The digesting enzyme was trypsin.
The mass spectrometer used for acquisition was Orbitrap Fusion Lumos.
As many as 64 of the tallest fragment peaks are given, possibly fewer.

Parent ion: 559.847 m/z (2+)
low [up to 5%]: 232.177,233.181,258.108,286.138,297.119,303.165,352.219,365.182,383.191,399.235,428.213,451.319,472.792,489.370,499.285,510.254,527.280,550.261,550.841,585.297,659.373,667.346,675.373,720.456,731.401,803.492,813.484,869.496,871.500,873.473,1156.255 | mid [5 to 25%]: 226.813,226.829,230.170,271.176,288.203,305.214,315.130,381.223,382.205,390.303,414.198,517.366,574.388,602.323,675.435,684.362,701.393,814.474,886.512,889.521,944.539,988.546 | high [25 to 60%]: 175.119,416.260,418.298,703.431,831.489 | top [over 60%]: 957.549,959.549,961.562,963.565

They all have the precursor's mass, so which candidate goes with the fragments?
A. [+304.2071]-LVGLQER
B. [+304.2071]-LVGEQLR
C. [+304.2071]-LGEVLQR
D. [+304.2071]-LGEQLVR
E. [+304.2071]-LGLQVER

Choose B, [+304.2071]-LVGEQLR. Count the b and y ions that match: 6 for A, 10 for B, 5 for C, 3 for D and 3 for E.

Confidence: firm
Annotated peaks: 703.431 (b4); 175.119 (y1); 418.298 (b1); 831.489 (b5); 416.260 (y3); 517.366 (b2); 701.393 (y6); 574.388 (b3); 602.323 (y5); 271.176 (y2-NH3); 315.130 (int(GEQ)); 675.435 (a4); 390.303 (a1); 305.214 (cleaved tag); 288.203 (y2); 414.198 (int(VGEQ)); 684.362 (y6-NH3); 399.235 (y3-NH3); 803.492 (a5); 585.297 (y5-NH3); 550.841 (precursor-H2O^2); 428.213 (int(GEQL)); 489.370 (a2); 286.138 (int(VGE)); 297.119 (int(GEQ-H2O)); 813.484 (b5-H2O)